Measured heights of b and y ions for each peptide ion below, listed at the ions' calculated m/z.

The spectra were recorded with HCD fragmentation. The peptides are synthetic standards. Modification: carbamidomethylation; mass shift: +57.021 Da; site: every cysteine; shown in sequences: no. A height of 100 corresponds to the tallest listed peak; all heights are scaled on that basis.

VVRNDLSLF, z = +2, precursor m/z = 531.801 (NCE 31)
MZ 784.431 INT 100 "b7"
MZ 166.086 INT 63 "y1"
MZ 897.515 INT 56 "b8"
MZ 584.315 INT 25 "b5"
MZ 697.399 INT 23 "b6"
MZ 279.170 INT 22 "y2"
MZ 864.457 INT 6 "y7"
MZ 292.661 INT 4 "b5++"
MZ 392.719 INT 4 "b7++"
MZ 355.245 INT 3 "b3"
MZ 366.202 INT 2 "y3"
MZ 963.526 INT 2 "y8"

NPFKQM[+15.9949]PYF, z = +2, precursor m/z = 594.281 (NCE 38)
MZ 166.086 INT 100 "y1"
MZ 329.150 INT 29 "y2"
MZ 426.202 INT 29 "y3"
MZ 487.266 INT 19 "b4"
MZ 212.103 INT 18 "b2"
MZ 762.360 INT 12 "b6"
MZ 359.171 INT 11 "b3"
MZ 615.325 INT 10 "b5"
MZ 829.391 INT 10 "y6"
MZ 573.238 INT 8 "y4"

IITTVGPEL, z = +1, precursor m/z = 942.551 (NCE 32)
MZ 358.197 INT 100 "y3"
MZ 415.219 INT 72 "y4"
MZ 227.175 INT 61 "b2"
MZ 514.287 INT 27 "y5"
MZ 328.223 INT 20 "b3"
MZ 429.271 INT 17 "b4"
MZ 615.335 INT 9 "y6"
MZ 528.339 INT 7 "b5"
MZ 585.361 INT 7 "b6"
MZ 261.145 INT 6 "y2"
MZ 716.383 INT 6 "y7"

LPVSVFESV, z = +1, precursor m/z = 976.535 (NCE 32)
MZ 397.245 INT 100 "b4"
MZ 211.144 INT 69 "b2"
MZ 496.313 INT 65 "b5"
MZ 310.213 INT 54 "b3"
MZ 643.381 INT 40 "b6"
MZ 772.424 INT 40 "b7"
MZ 863.451 INT 17 "y8"
MZ 205.118 INT 14 "y2"
MZ 481.229 INT 14 "y4"
MZ 859.456 INT 12 "b8"
MZ 667.330 INT 7 "y6"
MZ 118.086 INT 4 "y1"

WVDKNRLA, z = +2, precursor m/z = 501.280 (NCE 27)
MZ 716.405 INT 100 "y6"
MZ 815.473 INT 28 "y7"
MZ 601.378 INT 16 "y5"
MZ 286.155 INT 13 "b2"
MZ 408.240 INT 13 "y7++"
MZ 473.283 INT 13 "y4"
MZ 358.706 INT 12 "y6++"
MZ 456.756 INT 8 "b7++"
MZ 400.214 INT 7 "b6++"
MZ 203.139 INT 6 "y2"
MZ 401.182 INT 4 "b3"
MZ 301.193 INT 2 "y5++"

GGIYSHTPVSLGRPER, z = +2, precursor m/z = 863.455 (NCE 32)
MZ 175.119 INT 100 "y1"
MZ 716.336 INT 100 "b7"
MZ 1010.574 INT 91 "y9"
MZ 401.214 INT 55 "y3"
MZ 615.289 INT 36 "b6"
MZ 668.360 INT 36 "y12++"
MZ 228.134 INT 27 "b3"
MZ 624.844 INT 27 "y11++"
MZ 749.892 INT 27 "y13++"
MZ 1111.622 INT 27 "y10"
MZ 1325.696 INT 27 "b13"
MZ 1551.791 INT 27 "b15"
MZ 814.453 INT 18 "y7"
MZ 556.315 INT 9 "y10++"
MZ 614.337 INT 9 "y5"

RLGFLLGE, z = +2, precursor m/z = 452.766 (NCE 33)
MZ 587.366 INT 100 "b5"
MZ 700.450 INT 81 "b6"
MZ 205.082 INT 79 "y2"
MZ 148.060 INT 44 "y1"
MZ 757.472 INT 32 "b7"
MZ 474.282 INT 28 "b4"
MZ 318.166 INT 7 "y3"
MZ 327.214 INT 2 "b3"

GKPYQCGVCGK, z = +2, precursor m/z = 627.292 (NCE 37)
MZ 364.165 INT 100 "y3"
MZ 1068.460 INT 99 "y9"
MZ 680.285 INT 93 "y6"
MZ 534.734 INT 85 "y9++"
MZ 971.407 INT 81 "y8"
MZ 186.124 INT 59 "b2"
MZ 808.344 INT 58 "y7"
MZ 520.255 INT 47 "y5"
MZ 204.134 INT 38 "y2"
MZ 463.233 INT 14 "y4"
MZ 147.113 INT 11 "y1"
MZ 486.207 INT 6 "y8++"
MZ 1050.450 INT 5 "b9"
MZ 283.176 INT 4 "b3"
MZ 598.781 INT 4 "y10++"
MZ 404.676 INT 3 "y7++"
MZ 890.419 INT 1 "b8"

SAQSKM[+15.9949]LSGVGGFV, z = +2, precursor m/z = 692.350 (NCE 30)
MZ 265.155 INT 100 "y2"
MZ 1119.546 INT 71 "b12"
MZ 1005.503 INT 47 "b10"
MZ 560.277 INT 33 "b12++"
MZ 379.198 INT 27 "y4"
MZ 906.435 INT 27 "b9"
MZ 159.076 INT 25 "b2"
MZ 287.135 INT 24 "b3"
MZ 762.381 INT 24 "b7"
MZ 633.811 INT 18 "b13++"
MZ 118.086 INT 15 "y1"
MZ 322.176 INT 14 "y3"
MZ 1097.566 INT 14 "y11"
MZ 374.167 INT 12 "b4"
MZ 531.766 INT 12 "b11++"
MZ 622.320 INT 12 "y7"
MZ 453.721 INT 11 "b9++"
MZ 503.255 INT 10 "b10++"
MZ 502.262 INT 9 "b5"
MZ 649.297 INT 9 "b6"